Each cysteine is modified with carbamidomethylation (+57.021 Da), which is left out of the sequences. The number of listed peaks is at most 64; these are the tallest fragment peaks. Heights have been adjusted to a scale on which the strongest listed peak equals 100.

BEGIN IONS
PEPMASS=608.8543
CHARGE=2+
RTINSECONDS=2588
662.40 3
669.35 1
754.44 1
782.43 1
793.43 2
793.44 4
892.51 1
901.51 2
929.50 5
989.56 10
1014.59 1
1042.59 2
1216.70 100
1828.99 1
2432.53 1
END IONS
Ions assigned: 662.40 -> y6; 669.35 -> b7; 754.44 -> a8; 782.43 -> b8; 793.44 -> y7; 892.51 -> y8; 901.51 -> a9; 929.50 -> b9; 989.56 -> y9; 1014.59 -> a10; 1042.59 -> b10; 1216.70 -> prec
Matches:
  ARPVMGGLFIR [50%]
  ARPVMGGIFIR [50%]
Leucine and isoleucine cannot be told apart here.
Precursor neutral mass: 1215.694 Da

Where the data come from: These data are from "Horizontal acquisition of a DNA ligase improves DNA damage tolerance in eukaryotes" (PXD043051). The sample analysed here came from Adineta vaga. Sample conditions: material: whole animal soluble protein extract. Digested with trypsin. The experiment used timsTOF Pro as its mass spectrometer.